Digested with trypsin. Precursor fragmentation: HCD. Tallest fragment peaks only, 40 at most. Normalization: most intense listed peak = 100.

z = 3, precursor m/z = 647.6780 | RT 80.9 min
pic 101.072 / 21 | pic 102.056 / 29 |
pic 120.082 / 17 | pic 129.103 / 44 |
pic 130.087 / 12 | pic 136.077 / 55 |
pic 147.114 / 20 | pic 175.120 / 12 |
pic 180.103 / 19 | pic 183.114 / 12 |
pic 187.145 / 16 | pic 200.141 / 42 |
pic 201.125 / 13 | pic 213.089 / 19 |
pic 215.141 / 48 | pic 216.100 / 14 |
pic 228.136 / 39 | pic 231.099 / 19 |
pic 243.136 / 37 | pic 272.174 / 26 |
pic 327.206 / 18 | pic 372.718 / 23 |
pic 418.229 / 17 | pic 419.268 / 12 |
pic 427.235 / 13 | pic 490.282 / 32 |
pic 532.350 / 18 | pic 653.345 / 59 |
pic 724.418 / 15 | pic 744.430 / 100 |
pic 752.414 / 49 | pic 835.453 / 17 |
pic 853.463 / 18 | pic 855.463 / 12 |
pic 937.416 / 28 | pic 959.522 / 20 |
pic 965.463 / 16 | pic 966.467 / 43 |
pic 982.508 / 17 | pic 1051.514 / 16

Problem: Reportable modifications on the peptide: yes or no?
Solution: Negative.

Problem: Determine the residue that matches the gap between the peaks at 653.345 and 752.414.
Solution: The residue mass of valine (V) is 99.068, which matches the gap of 99.069.

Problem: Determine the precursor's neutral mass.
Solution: A neutral mass of 1940.012 Da follows from (m/z − 1.00728) × 3.

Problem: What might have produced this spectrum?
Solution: RFSVYVTESQPDLSGKK
Reliability: 99%
Lower-ranked matches: none

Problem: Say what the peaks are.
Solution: [(147.114, "y1"), (419.268, "y4"), (532.350, "y5"), (744.430, "y7"), (372.718, "y7++"), (959.522, "y9"), (490.282, "b4"), (653.345, "b5"), (752.414, "b6"), (853.463, "b7"), (427.235, "b7++"), (982.508, "b8"), (129.103, "y1-H2O"), (130.087, "y1-NH3"), (855.463, "y8-NH3"), (835.453, "b7-H2O"), (418.229, "b7-H2O++"), (724.418, "a6"), (183.114, "int(VT-H2O)"), (201.125, "int(VT)"), (213.089, "int(PD)"), (216.100, "int(SQ)"), (231.099, "int(TE)"), (101.072, "imm. Q"), (102.056, "imm. E"), (120.082, "imm. F"), (136.077, "imm. Y")]

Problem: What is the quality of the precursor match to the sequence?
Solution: The calculated m/z equals 647.6741; accordingly, the error equals +6.1 ppm.

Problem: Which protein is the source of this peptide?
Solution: Translation initiation factor eIF2B subunit alpha (EIF2B1, Q14232), residues 147 to 163.

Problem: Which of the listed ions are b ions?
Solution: b4, b5, b6, b7 and b8.